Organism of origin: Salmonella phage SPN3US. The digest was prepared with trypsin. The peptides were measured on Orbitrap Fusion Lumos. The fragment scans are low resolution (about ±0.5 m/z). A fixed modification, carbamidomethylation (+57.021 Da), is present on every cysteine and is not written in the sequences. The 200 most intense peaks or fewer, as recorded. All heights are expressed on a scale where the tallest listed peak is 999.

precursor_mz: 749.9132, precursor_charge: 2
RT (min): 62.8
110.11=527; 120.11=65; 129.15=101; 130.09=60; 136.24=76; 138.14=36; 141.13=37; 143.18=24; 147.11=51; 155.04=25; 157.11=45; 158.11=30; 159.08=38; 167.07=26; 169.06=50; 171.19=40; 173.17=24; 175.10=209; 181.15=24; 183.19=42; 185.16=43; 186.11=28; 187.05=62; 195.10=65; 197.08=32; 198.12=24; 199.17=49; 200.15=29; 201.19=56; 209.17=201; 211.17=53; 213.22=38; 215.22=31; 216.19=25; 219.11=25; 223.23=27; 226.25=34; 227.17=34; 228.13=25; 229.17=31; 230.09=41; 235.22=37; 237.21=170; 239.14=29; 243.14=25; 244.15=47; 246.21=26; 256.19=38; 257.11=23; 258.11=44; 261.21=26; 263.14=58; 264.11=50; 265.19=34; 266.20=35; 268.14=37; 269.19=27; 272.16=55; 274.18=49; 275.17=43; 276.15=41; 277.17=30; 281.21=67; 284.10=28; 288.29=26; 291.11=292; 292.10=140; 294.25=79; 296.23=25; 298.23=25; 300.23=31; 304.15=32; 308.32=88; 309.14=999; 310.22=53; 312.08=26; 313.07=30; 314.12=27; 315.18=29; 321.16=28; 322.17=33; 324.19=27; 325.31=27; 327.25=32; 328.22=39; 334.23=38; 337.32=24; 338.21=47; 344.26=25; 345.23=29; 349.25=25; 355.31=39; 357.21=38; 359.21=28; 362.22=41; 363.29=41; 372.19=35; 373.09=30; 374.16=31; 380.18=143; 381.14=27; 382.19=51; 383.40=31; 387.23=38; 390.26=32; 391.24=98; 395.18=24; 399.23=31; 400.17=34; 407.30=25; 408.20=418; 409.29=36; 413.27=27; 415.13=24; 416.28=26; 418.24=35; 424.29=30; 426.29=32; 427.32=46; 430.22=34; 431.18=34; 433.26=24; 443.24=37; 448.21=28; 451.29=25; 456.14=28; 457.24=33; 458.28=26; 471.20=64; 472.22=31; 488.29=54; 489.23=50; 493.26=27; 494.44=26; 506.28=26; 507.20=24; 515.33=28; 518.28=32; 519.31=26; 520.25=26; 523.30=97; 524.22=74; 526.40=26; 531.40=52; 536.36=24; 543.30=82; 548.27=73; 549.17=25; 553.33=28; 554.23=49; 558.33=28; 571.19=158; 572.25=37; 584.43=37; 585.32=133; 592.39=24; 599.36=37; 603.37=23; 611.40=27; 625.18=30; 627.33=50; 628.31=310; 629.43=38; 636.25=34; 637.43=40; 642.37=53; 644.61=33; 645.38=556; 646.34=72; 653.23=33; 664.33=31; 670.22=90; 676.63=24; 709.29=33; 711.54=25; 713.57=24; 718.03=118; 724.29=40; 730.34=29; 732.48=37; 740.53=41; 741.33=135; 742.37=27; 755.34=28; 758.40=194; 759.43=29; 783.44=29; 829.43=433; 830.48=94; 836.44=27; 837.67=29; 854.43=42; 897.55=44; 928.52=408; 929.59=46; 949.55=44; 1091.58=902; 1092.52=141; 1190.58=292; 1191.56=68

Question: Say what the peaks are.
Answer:
309.14  b3
1091.58  y9
645.38  y5
110.11  Imm-H
829.43  y7
408.20  b4
928.52  y8
628.31  y5-NH3
1190.58  y10
291.11  b3-H2O
175.10  y1
758.40  y6
571.19  b5
380.18  a4
1092.52  y9 isotope
391.24  b4-NH3
830.48  y7 isotope
670.22  b6
543.30  a5
548.27  y4
646.34  y5 isotope
1191.56  y10 isotope
554.23  b5-NH3
338.21  y2
929.59  y8 isotope
854.43  b8
724.29  b7-NH3
629.43  y5-NH3 isotope
572.25  b5 isotope
409.29  b4 isotope
653.23  b6-NH3
759.43  y6 isotope
836.44  b8-H2O
451.29  y3
549.17  y4 isotope
155.04  b2-NH3

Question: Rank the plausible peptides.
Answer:
- NGHVYVALPPLYR [99%]

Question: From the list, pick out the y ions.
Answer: y1, y2, y3, y4, y5, y6, y7, y8, y9 and y10.